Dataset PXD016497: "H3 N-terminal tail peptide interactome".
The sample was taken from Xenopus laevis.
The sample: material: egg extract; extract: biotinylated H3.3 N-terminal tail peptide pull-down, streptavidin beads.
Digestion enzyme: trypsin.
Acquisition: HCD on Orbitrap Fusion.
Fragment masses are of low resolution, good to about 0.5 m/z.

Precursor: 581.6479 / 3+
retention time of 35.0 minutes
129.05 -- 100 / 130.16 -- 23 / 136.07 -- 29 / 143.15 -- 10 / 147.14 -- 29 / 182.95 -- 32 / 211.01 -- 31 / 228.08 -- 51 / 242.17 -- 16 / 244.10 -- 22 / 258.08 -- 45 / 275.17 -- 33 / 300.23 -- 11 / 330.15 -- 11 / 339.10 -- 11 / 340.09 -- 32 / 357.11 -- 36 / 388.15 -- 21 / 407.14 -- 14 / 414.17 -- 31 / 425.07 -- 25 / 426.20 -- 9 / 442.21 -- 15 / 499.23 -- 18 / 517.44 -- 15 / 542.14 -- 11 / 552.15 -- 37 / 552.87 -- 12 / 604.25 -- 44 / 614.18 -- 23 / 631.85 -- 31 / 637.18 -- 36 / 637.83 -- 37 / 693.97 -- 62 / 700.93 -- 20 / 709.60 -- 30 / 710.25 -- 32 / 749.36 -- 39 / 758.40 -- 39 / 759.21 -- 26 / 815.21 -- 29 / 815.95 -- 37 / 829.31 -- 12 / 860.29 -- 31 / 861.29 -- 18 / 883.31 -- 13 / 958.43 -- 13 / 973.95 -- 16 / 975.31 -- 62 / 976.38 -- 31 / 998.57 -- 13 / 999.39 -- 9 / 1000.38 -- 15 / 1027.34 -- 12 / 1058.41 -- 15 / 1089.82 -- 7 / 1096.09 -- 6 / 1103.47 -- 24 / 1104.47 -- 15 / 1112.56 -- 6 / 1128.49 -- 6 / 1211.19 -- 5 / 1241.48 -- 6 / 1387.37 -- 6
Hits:
1. LNELGLKDGAQSEIQK (0.99)
Modifications: none
Chemical formula: C74H127N21O27
Theoretical neutral mass: 1741.9210 Da
Mass error: +0.5 ppm
Matched intensity: 58%
Cleavages seen: 12 of 15
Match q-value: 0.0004
Source protein: Hsp90 co-chaperone Cdc37 (cdc37.S, Q8AVN8)
Precursor neutral mass: 1741.922 Da
What each peak is:
ion	m/z
y1-H2O	129.05
y1	147.14
b2-NH3	211.01
b2	228.08
y2-NH3	258.08
y2	275.17
b3-H2O	339.10
b3-NH3	340.09
b3	357.11
y3	388.15
b8++ or a4	442.21
y4-H2O or a5	499.23
y10++	552.15
y5	604.25
b12++	614.18
y12++	637.83
y13++	693.97
y14++	758.40
y15++	815.21
y8	860.29
y8 isotope	861.29
b8	883.31
y9-NH3	958.43
y9	975.31
y9 isotope	976.38
y10	1103.47
y10 isotope	1104.47